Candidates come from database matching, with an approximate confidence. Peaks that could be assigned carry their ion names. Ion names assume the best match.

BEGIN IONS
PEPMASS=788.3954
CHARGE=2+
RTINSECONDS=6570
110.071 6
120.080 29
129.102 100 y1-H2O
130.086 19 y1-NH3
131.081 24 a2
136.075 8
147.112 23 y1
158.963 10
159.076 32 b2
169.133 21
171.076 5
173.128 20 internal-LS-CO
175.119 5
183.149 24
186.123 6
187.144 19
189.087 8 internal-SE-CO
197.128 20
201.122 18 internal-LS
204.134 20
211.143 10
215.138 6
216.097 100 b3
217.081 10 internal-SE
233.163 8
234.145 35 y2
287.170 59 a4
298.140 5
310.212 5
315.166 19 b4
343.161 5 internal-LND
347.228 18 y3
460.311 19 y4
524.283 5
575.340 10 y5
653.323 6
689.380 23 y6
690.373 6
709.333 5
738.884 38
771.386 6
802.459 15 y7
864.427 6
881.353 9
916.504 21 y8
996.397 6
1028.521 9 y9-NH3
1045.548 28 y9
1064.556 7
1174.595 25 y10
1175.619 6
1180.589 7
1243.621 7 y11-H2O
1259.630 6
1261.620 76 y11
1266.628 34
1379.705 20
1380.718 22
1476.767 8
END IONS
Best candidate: SAGVSEENLNDLLSK
Probability correct: 99%
Other possibilities: none
Mods: none; Chemical formula: C65H110N18O27; Calculated monoisotopic mass: 1574.7788 Da; Explained intensity: 64%; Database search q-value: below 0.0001

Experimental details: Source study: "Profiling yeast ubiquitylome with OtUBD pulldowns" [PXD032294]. The biological source of the sample is Saccharomyces cerevisiae. Cleaved with trypsin. The experiment used Q Exactive as its mass spectrometer.